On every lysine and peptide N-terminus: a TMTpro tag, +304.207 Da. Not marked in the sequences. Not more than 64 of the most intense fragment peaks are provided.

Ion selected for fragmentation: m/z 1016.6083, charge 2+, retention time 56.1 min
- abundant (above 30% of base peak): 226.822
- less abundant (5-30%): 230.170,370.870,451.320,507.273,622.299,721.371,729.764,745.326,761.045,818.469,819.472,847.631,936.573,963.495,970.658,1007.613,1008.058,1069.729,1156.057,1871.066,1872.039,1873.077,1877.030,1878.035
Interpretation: SDDVIEVSKK 99%
PTMs: only the fixed ones
Molecular formula: C71[13C]21H157N15[15N]6O28
Monoisotopic mass: 2031.2034 Da
Mass error: -0.6 ppm
Source protein: Restriction endonuclease type I HsdR N-terminal domain-containing protein (Bd2673, Q6MJU5)
Position in protein: 150-159
Species: Bdellovibrio bacteriovorus
Stretches of unproven order: S1-D2, I5-E6, S8-K9
Annotated peaks:
y1	451.320
b2	507.273
b3	622.299
b4	721.371
b6	963.495
y3	970.658
precursor-H2O^2	1007.613
y4	1069.729

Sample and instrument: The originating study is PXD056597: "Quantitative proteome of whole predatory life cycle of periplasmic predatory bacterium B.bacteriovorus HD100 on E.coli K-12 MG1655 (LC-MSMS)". Material from Bdellovibrio bacteriovorus HD100 was analysed. Sample conditions: strain: HD100 and K-12 MG1655; material: cell pellet; genotype: wild type; medium: Ca/HEPES buffer. Digested with trypsin. Note that the instrument was Orbitrap Fusion Lumos.